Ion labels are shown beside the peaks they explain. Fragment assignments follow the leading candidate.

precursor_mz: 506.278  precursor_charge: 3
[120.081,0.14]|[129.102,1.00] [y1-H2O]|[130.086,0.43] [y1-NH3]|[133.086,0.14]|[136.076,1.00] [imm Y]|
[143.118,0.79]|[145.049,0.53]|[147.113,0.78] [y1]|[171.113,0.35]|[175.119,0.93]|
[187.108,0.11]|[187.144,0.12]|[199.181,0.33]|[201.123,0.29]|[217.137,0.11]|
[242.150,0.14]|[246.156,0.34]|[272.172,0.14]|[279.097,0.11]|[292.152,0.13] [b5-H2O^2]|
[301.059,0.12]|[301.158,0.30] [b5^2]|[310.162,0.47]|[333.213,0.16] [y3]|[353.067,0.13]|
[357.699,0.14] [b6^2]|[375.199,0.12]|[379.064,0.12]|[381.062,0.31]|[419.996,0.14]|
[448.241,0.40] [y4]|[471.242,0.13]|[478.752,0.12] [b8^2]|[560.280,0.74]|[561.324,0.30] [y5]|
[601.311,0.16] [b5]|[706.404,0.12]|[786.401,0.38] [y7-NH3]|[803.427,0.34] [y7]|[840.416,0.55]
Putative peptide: GYK(me)HTLNQIDSVK 85%
Mods: methylation on K3 | Backbone bonds with an ion: 6 of 12 | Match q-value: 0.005 | Taxon: Bos taurus | Residues the ladder does not order: G1-T5, N7-Q8, S11-V12

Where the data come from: The sample material stems from Homo sapiens. The study sought the direct protein target of the anti-fibrotic natural diterpenoid DP in the human hepatic stellate cell line LX-2. A photoaffinity probe (DP-PT) was used for labeling in live cells (in situ) or in cell lysates (in vitro), with probe versus no-probe control and probe versus probe plus excess DP competition. Experimental condition: strain: LX-2; material: hepatic stellate cell lysate (in vitro labeling); comparison: 10 µM DP-PT probe versus no-probe control. The enzyme used for digestion was trypsin. Tandem mass spectra were obtained on Q Exactive by means of HCD fragmentation.